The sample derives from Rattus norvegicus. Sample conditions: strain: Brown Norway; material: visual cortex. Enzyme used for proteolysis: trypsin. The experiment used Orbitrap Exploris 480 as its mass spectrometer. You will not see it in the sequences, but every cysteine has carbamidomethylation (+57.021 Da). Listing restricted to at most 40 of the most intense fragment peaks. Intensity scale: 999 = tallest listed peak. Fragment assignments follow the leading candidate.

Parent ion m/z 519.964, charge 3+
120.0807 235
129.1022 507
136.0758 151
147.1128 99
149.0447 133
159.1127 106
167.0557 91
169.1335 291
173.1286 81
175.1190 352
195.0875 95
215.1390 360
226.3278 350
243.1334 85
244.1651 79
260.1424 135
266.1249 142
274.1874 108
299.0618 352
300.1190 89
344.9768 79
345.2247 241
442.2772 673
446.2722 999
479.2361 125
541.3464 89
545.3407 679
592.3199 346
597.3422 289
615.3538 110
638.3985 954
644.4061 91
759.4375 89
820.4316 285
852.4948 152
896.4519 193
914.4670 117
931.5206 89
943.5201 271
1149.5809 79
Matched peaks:
- 175.1190: y1
- 215.1390: a2
- 243.1334: b2
- 260.1424: MK internal
- 274.1874: y2
- 300.1190: PSD internal
- 345.2247: y3
- 446.2722: y4
- 545.3407: y5
- 597.3422: b5-H2O
- 615.3538: b5
- 644.4061: y6
- 759.4375: y7
- 896.4519: b8-H2O
- 914.4670: b8
- 943.5201: y9
Peptide call: ELMKLPSDVVTAVR
Certainty: 90%
Runners-up: nothing close
Molecular formula: C68H120N18O21S
Matched intensity: 43%
Bond coverage: 9 of 13
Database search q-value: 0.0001
Protein: Ornithine aminotransferase, mitochondrial (Oat, P04182)
Residues: 359-372
Apparently also in the isolation window: GHAVNLLDVPVPVAR (3+, m/z 519.64): b2 195.0875, b3 266.1249, y4 442.2772, b5 479.2361, y5 541.3464, b6 592.3199, y6 638.3985, b8 820.4316, y8 852.4948